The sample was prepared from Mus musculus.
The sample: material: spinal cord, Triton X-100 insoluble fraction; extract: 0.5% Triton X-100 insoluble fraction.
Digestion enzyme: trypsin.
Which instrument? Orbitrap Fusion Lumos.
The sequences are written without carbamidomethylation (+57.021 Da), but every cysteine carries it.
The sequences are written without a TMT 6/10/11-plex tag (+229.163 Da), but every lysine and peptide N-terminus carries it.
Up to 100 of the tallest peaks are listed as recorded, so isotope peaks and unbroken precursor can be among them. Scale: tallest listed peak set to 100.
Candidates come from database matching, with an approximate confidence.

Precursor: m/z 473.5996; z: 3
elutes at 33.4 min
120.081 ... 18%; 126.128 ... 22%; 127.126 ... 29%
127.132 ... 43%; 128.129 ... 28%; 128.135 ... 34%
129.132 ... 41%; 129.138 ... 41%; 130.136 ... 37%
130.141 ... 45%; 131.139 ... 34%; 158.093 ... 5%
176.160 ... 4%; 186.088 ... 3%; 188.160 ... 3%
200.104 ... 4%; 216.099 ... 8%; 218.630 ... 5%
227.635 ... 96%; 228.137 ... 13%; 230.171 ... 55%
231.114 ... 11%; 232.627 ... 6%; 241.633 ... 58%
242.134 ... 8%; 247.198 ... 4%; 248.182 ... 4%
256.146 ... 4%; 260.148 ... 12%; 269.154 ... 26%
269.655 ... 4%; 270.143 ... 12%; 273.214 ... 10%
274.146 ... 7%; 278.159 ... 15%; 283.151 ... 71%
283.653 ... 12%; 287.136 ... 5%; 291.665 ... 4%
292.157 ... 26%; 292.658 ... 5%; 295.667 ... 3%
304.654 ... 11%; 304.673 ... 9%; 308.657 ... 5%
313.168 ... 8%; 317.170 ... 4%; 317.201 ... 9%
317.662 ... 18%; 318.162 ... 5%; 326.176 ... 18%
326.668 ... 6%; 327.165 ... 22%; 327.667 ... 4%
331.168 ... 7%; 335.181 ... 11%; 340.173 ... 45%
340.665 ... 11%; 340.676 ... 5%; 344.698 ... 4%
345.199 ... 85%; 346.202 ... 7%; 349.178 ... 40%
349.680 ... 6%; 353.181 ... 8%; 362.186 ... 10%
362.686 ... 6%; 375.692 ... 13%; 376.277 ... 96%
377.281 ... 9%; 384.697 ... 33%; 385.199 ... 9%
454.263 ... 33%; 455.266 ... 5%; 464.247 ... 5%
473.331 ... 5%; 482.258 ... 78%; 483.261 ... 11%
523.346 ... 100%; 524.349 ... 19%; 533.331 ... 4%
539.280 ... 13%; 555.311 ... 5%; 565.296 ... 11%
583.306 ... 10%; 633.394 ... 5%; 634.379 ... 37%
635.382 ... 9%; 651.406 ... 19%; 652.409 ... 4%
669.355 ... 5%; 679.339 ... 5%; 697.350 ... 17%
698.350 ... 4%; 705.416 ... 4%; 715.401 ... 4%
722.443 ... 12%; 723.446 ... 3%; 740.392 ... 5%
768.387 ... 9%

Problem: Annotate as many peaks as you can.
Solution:
mz,ion
523.346,y2+
376.277,y1+
345.199,b1+
482.258,b2+
283.151,b3-H2O++
241.633,b2++
230.171,whole tag
340.173,b4-H2O++
130.141,reporter ion
127.132,reporter ion
129.132,reporter ion
129.138,reporter ion
349.178,b4++
130.136,reporter ion
634.379,y3-NH3+
128.135,reporter ion
131.139,reporter ion
384.697,b5++
454.263,a2+
127.126,reporter ion
128.129,reporter ion
292.157,b3++
126.128,reporter ion
651.406,y3+
524.349,y2+ isotope
120.081,imm F
697.350,b4+
375.692,b5-H2O++
283.653,b3-H2O++ isotope
722.443,y4+
483.261,b2+ isotope
340.665,b4-NH3++
565.296,b3-H2O+
583.306,b3+
377.281,y1+ isotope
635.382,y3-NH3+ isotope
385.199,b5++ isotope
768.387,b5+
317.201,a1+
216.099,internal TN
242.134,b2++ isotope
346.202,b1+ isotope
349.680,b4++ isotope
232.627,b2-H2O++
740.392,a5+
555.311,a3+
464.247,b2-H2O+
292.658,b3++ isotope
679.339,b4-H2O+
340.676,b4-H2O++ isotope
158.093,internal NA-CO
669.355,a4+
287.136,internal TNA
633.394,y3-H2O+
455.266,a2+ isotope
652.409,y3+ isotope
200.104,internal AQ
705.416,y4-NH3+
698.350,b4+ isotope
723.446,y4+ isotope
186.088,internal NA

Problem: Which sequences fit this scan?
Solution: DHTNAQFK - 0.99

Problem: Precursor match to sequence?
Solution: Calc. m/z 473.5979, error +3.5 ppm.

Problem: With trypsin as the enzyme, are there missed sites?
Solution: Missed cleavages: none.

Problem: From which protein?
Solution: NADH dehydrogenase [ubiquinone] iron-sulfur protein 3, mitochondrial (Ndufs3, Q9DCT2), residues 101 to 108.